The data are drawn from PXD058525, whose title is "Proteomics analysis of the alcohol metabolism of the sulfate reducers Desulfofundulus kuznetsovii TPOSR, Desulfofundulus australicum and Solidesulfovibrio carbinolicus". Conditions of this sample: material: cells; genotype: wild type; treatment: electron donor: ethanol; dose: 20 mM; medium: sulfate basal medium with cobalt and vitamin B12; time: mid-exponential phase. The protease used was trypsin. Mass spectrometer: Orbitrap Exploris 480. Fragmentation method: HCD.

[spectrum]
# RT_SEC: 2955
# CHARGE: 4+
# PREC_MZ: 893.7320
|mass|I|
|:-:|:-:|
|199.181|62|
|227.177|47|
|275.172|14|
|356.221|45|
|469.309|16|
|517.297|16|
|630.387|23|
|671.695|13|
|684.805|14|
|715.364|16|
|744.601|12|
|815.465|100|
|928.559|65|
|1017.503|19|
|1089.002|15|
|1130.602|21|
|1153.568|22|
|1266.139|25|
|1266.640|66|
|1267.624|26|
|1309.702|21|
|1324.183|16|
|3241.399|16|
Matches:
#1 LIEIMDIPVFHDDQHGTAIISGAGIINALEIAGK 90%
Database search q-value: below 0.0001 | Measured neutral mass: 3570.899 Da | Residues whose order the peaks leave open: M5-D6, I7-P8, V9-G24, N27-A28, E30-I31, A32-K34
Labelled peaks:
815.465 → y8
1266.640 → b24++ M+1
928.559 → y9
199.181 → a2
227.177 → b2
356.221 → b3
1266.139 → b24++
630.387 → y6
517.297 → y5
469.309 → b4
715.364 → b6
1324.183 → y26++
275.172 → y3